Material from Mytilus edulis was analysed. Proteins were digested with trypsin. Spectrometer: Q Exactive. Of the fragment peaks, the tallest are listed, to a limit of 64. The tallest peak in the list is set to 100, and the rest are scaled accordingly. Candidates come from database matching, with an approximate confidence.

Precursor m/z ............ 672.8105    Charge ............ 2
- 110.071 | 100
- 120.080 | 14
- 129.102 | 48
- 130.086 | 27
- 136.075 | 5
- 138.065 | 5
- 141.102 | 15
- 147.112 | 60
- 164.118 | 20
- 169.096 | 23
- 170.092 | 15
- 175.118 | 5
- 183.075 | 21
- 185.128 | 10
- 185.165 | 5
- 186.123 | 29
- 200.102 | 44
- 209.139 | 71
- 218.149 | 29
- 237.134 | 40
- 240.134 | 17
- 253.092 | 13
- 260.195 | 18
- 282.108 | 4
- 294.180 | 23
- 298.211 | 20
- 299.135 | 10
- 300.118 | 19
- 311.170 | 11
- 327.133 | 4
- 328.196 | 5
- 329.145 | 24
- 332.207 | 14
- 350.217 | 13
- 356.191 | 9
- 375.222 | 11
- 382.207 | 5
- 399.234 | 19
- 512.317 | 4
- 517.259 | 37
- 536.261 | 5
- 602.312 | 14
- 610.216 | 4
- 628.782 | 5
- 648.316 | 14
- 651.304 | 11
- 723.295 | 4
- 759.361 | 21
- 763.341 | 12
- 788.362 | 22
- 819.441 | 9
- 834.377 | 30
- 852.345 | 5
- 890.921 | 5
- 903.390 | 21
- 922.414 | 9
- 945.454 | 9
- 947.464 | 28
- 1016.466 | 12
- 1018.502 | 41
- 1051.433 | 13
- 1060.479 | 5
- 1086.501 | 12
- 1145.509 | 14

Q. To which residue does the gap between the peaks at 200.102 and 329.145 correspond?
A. Gap: 129.043 | Match: glutamate (E) | Residue mass: 129.043

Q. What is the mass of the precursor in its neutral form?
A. It comes to 1343.606 Da, via (m/z − 1.00728) × 2.

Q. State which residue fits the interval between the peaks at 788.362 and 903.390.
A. The distance between the peaks is 115.028, which fits the residue mass of aspartate (D), 115.027.

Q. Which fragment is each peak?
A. y1+ +K (147.112), y2+ +F (294.180), y5+ +NNE (651.304), y6+ +H (788.362), y7+ +D (903.390), y8+ +I (1016.466), y9+ +E (1145.509), b2+ +AQ (200.102), b3+ +E (329.145), b8+ (922.414), b9+ +E (1051.433), y1-H2O+ (129.102), y1-NH3+ (130.086), y10-NH3++ (628.782), b2-NH3+ (183.075), Imm-H (110.071), Imm-F (120.080)

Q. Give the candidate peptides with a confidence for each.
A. AQEIDHNNEFK
P(correct): 99%
Likely co-fragmented peptide: HVIINNGAHDSVGGQPSDAK, charge 3, m/z 672.67; its peaks: y2+ (218.149), b2+ (237.134), b3+ (350.217), y5+ (517.259), y8+ (759.361), b8+ (819.441), y10+ (945.454), y11+ (1060.479)